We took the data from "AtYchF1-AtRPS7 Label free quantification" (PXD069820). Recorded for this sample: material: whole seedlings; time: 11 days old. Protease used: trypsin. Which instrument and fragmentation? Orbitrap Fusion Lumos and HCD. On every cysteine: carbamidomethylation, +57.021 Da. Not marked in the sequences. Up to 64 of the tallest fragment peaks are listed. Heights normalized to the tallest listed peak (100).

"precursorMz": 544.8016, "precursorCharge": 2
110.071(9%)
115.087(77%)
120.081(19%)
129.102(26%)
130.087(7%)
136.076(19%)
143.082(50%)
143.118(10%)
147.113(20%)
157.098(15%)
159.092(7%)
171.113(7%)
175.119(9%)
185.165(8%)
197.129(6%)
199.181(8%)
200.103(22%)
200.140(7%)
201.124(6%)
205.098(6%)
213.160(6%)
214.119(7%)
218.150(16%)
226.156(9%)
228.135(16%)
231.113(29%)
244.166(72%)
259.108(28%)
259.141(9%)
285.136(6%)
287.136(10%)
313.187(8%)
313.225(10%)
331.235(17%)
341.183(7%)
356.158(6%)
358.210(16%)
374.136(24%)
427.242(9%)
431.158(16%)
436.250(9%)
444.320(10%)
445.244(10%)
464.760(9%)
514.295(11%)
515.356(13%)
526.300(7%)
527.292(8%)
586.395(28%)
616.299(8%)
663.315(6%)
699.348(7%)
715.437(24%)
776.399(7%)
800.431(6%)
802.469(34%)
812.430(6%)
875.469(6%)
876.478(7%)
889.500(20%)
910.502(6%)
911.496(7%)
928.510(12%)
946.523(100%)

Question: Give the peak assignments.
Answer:
147.113 y1 +K
218.150 y2 +A
331.235 y3 +L
444.320 y4 +L
515.356 y5 +A
586.395 y6 +A
715.437 y7 +E
802.469 y8 +S
889.500 y9 +S
946.523 y10 +G
143.082 b1 +[Carbamyl]-V
200.103 b2 +G
287.136 b3 +S
129.102 y1-H2O
130.087 y1-NH3
200.140 y2-H2O
201.124 y2-NH3
313.225 y3-H2O
436.250 y9-H2O++
928.510 y10-H2O
464.760 y10-H2O++
356.158 b4-H2O
115.087 a1
259.141 a3

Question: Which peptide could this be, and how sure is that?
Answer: [Carbamyl]-VGSSEAALLAK
Estimated probability: 85%
Runners-up: something else - 15%

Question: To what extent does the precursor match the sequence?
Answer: With a calculated m/z of 544.8009, the error comes to +1.2 ppm.

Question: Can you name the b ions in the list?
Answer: b1, b2 and b3.

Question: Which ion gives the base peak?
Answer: m/z 946.523 = y10; the last 10 residues (GSSEAALLAK), charge 1+.

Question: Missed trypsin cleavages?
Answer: Missed sites: 0.